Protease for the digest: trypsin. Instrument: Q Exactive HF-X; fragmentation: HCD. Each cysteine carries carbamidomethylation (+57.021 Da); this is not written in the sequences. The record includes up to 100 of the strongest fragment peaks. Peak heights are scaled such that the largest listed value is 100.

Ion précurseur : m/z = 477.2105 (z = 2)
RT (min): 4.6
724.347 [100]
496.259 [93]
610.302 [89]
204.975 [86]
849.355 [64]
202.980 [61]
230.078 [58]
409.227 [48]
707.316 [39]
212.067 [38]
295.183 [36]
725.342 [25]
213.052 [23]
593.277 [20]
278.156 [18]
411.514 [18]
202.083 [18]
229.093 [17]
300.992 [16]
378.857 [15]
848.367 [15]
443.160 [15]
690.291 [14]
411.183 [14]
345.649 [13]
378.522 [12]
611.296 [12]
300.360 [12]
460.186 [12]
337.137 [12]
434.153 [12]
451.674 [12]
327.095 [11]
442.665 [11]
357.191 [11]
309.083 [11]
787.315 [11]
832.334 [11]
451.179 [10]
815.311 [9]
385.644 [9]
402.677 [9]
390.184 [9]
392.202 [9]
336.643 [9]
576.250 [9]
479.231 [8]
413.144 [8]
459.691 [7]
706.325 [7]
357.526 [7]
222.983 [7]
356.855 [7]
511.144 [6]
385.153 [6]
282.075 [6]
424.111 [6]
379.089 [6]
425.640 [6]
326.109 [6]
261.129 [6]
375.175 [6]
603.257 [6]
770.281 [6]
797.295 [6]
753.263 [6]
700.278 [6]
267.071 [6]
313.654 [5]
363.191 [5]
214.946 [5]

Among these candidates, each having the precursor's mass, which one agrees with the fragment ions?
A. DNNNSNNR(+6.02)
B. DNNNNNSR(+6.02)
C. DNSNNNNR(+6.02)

A
Series b and y, matched ions: 6 for A, 4 for B and 4 for C.

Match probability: 0.99
Peak identities: {"724.347": "y6+", "496.259": "y4+", "610.302": "y5+", "230.078": "b2+", "409.227": "y3+", "707.316": "y6-NH3+", "212.067": "b2-H2O+", "295.183": "y2+", "213.052": "b2-NH3+", "593.277": "y5-NH3+", "278.156": "y2-NH3+", "202.083": "a2+", "229.093": "int NN", "411.183": "y7-NH3++", "327.095": "b3-NH3+", "392.202": "y3-NH3+", "479.231": "y4-NH3+", "326.109": "b3-H2O+"}